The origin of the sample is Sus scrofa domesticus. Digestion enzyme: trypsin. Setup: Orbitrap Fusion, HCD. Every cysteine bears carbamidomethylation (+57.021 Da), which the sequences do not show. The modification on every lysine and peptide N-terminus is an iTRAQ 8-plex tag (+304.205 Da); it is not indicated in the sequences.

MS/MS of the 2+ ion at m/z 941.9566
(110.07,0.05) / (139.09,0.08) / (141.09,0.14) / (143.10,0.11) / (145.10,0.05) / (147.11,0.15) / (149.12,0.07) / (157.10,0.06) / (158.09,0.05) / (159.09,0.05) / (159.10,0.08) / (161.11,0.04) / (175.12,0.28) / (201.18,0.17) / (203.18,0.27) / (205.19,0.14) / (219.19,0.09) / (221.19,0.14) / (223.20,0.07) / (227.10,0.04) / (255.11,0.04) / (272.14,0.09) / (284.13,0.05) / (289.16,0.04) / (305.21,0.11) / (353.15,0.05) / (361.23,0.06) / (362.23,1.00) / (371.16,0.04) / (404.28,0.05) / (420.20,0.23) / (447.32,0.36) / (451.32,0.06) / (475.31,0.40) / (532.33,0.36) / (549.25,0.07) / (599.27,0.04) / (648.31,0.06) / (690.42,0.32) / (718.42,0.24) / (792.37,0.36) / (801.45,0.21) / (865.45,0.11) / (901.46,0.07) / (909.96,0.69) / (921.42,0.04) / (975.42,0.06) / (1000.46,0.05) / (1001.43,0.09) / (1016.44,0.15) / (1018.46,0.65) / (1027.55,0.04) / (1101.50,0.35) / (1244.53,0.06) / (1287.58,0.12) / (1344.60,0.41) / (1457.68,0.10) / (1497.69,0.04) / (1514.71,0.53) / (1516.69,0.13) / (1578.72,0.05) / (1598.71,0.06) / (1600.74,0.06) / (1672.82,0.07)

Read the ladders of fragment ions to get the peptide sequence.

The neutral mass calculated from the precursor m/z 941.9566 and charge 2+ is 1881.899 Da.

Start at 19.018 (water plus a proton) and follow the y series from the C-terminus:
y1 175.12: +156.10 = R
y2 289.16: +114.04 = N
y3 420.20: +131.04 = M
y4 549.25: +129.05 = E
y5 648.31: +99.06 = V
y7 792.37: +144.06 = a gap that could be G + S
y8 921.42: +129.05 = E
y9 1018.46: +97.04 = P
Going from the last y ion to the whole peptide (MH+): 864.45 = an unread stretch

The b ladder begins at 1.007 (a proton) and is read from the N-terminus:
b1 362.23: +361.22 = G with the terminal +304.21
b2 475.31: +113.08 = L/I
b3 532.33: +57.02 = G
b4 718.42: +186.09 = W
b5 865.45: +147.03 = M(+15.99)

Partial sequence: GLGWM[+15.9949]PE<144.06>VEMNR. L stands for leucine or isoleucine, which have the same mass.

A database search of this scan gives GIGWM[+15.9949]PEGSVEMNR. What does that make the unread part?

Gap 144.06 -> GS (144.053)
The whole peptide comes to 1881.902 Da, against 1881.899 measured.

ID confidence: confident
Assignments:
* 175.12 = y1
* 289.16 = y2
* 420.20 = y3
* 549.25 = y4
* 648.31 = y5
* 792.37 = y7
* 921.42 = y8
* 1018.46 = y9
* 362.23 = b1
* 475.31 = b2
* 532.33 = b3
* 718.42 = b4
* 865.45 = b5
* 158.09 = y1-NH3
* 272.14 = y2-NH3
* 1000.46 = y9-H2O
* 1001.43 = y9-NH3
* 1101.50 = y10-CH4SO
* 1287.58 = y11-CH4SO
* 1344.60 = y12-CH4SO
* 1457.68 = y13-CH4SO
* 801.45 = b5-CH4SO
* 1027.55 = b7-CH4SO
* 447.32 = a2
* 690.42 = a4
* 909.96 = parent-CH4SO^2+
* 227.10 = int(PE)
* 284.13 = int(PEG)
* 371.16 = int(PEGS)
* 159.09 = imm W